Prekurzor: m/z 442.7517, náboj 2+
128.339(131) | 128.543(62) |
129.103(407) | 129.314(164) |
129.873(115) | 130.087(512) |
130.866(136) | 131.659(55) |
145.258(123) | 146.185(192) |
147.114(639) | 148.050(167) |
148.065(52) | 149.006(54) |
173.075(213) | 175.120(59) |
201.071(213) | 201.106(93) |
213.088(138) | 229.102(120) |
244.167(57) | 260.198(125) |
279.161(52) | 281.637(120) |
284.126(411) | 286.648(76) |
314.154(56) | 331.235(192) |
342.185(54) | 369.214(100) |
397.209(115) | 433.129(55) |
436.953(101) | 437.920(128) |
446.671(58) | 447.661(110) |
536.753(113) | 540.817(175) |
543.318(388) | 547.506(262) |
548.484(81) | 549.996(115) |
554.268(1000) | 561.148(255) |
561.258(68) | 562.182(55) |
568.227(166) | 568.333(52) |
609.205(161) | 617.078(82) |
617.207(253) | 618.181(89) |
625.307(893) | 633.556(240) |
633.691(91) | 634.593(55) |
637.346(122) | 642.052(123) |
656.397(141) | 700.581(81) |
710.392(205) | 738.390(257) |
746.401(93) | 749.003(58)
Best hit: MPIDPIAK
Confidence: very weak, 35%
Measured neutral mass: 883.489 Da
Matched peaks:
- 129.10: y1-18
- 130.09: y1-17
- 147.11: y1
- 201.11: a2
- 229.10: b2
- 331.24: y3
- 342.19: b3
- 397.21: internal DPIA
- 543.32: y5
- 554.27: b5
- 656.40: y6
- 710.39: a7
- 738.39: b7

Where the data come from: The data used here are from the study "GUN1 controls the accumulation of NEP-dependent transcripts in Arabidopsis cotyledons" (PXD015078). Source organism: Arabidopsis thaliana. Recorded for this sample: strain: Col-0; genotype: wild type; material: seedlings (cotyledons); treatment: lincomycin; time: 6 days after sowing; extract: soluble protein fraction. Protein cleavage by trypsin. MS instrument: Q Exactive.